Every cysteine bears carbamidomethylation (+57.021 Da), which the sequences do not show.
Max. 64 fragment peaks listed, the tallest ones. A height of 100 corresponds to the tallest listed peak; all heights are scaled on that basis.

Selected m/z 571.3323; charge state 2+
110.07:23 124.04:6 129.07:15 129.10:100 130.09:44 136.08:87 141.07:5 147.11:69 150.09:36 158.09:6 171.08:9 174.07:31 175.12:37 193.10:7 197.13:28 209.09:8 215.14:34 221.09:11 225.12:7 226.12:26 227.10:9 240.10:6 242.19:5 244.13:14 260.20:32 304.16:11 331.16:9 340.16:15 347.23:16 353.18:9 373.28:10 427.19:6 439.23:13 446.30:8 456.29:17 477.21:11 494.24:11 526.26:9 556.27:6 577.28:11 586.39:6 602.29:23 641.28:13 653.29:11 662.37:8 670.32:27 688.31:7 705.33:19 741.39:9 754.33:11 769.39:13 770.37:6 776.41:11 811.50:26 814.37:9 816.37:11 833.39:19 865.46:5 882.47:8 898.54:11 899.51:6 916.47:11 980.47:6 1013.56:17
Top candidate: KDSPQNVLLK
Match probability: 0.99
Modified residues: none | Calculated monoisotopic mass: 1140.6503 Da | Cleavages seen: 8 of 9
Explained peaks:
110.07 23 unknown
124.04 6 unknown
129.07 15 unknown
129.10 100 y1-H2O
130.09 44 y1-NH3
136.08 87 unknown
141.07 5 unknown
147.11 69 y1
150.09 36 unknown
158.09 6 unknown
171.08 9 unknown
174.07 31 unknown
175.12 37 unknown
193.10 7 unknown
197.13 28 unknown
209.09 8 unknown
215.14 34 unknown
221.09 11 unknown
225.12 7 unknown
226.12 26 b2-H2O
227.10 9 b2-NH3
240.10 6 unknown
242.19 5 y2-H2O
244.13 14 b2
260.20 32 y2
304.16 11 unknown
331.16 9 b3
340.16 15 int. PQN
347.23 16 unknown
353.18 9 unknown
373.28 10 y3
427.19 6 unknown
439.23 13 int. PQNV
446.30 8 unknown
456.29 17 unknown
477.21 11 unknown
494.24 11 unknown
526.26 9 unknown
556.27 6 b5
577.28 11 unknown
586.39 6 y5
602.29 23 unknown
641.28 13 unknown
653.29 11 b6-NH3
662.37 8 unknown
670.32 27 b6
688.31 7 unknown
705.33 19 unknown
741.39 9 a7
754.33 11 unknown
769.39 13 b7
770.37 6 unknown
776.41 11 unknown
811.50 26 y7
814.37 9 unknown
816.37 11 unknown
833.39 19 unknown
865.46 5 unknown
882.47 8 b8
898.54 11 y8
899.51 6 unknown
916.47 11 unknown
980.47 6 unknown
1013.56 17 y9

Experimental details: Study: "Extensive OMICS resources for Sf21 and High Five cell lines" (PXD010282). The study covers Spodoptera frugiperda and Trichoplusia ni. Sample conditions: strain: Sf21; material: cells; extract: tryptic peptides, high pH reversed-phase prefractionated; method: MaxQuant Andromeda peak list, HCD FTMS. The proteins were cleaved with trypsin. Processing: isotope clusters collapsed and converted to charge 1; other peaks left as measured.